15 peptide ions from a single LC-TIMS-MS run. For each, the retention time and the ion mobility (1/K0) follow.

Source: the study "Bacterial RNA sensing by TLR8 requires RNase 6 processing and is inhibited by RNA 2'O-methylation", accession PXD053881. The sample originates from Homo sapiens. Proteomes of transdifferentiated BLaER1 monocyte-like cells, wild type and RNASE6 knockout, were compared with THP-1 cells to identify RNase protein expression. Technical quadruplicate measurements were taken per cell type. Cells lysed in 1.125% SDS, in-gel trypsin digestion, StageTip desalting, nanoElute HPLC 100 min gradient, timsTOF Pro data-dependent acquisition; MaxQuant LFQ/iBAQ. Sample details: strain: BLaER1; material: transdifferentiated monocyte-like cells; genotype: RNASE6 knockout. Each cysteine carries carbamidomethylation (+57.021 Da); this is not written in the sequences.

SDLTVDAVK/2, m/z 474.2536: 24.3 min, 1/K0 0.807
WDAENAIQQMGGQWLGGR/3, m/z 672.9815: 86.0 min, 1/K0 0.921
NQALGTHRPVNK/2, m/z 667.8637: 2.9 min, 1/K0 0.958
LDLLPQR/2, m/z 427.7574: 44.4 min, 1/K0 0.773
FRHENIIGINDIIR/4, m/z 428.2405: 58.7 min, 1/K0 0.783
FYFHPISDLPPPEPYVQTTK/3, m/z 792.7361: 74.6 min, 1/K0 0.921
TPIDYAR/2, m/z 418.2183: 16.1 min, 1/K0 0.798
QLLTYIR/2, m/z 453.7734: 43.9 min, 1/K0 0.835
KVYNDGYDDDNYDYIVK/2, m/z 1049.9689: 46.1 min, 1/K0 1.165
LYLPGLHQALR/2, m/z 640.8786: 55.5 min, 1/K0 0.992
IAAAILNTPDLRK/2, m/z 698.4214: 47.0 min, 1/K0 1.006
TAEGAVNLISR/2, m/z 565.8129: 35.3 min, 1/K0 0.885
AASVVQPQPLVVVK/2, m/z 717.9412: 53.1 min, 1/K0 1.053
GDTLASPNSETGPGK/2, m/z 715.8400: 14.8 min, 1/K0 0.946
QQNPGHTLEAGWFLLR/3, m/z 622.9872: 74.8 min, 1/K0 0.837